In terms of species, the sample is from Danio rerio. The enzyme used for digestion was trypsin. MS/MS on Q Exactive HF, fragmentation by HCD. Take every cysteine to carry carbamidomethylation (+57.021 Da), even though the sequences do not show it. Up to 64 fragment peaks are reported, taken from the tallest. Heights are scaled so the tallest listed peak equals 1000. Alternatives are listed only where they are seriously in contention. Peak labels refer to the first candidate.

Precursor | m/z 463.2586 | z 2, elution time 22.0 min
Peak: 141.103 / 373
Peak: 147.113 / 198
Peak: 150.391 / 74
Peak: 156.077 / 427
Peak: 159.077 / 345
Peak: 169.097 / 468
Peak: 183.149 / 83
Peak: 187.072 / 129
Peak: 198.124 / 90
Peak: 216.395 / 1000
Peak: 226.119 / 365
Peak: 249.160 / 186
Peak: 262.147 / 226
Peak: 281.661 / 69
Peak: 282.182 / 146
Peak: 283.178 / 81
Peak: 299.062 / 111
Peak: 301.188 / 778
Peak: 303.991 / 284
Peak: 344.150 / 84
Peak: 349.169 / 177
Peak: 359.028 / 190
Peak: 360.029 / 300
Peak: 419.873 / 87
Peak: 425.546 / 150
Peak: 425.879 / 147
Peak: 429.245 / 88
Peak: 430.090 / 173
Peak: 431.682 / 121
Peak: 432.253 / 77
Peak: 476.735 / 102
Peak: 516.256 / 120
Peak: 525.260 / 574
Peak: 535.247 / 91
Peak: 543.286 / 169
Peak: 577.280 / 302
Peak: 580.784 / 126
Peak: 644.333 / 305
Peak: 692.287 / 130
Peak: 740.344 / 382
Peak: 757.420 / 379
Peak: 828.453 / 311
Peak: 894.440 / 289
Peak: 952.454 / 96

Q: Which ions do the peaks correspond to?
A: 147.113 = y1; 301.188 = y3; 429.245 = y5; 543.286 = y6; 644.333 = y7; 757.420 = y8; 828.453 = y9; 169.097 = b2; 282.182 = b3; 283.178 = y3-H2O; 141.103 = a2; 226.119 = internal GAP

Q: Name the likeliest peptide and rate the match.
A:
#1 PALTNGAPGK (99%)

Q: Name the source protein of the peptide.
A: Uncharacterized protein isoform X1 (LOC100001114, A0AC58ISR3), residues 771 to 780.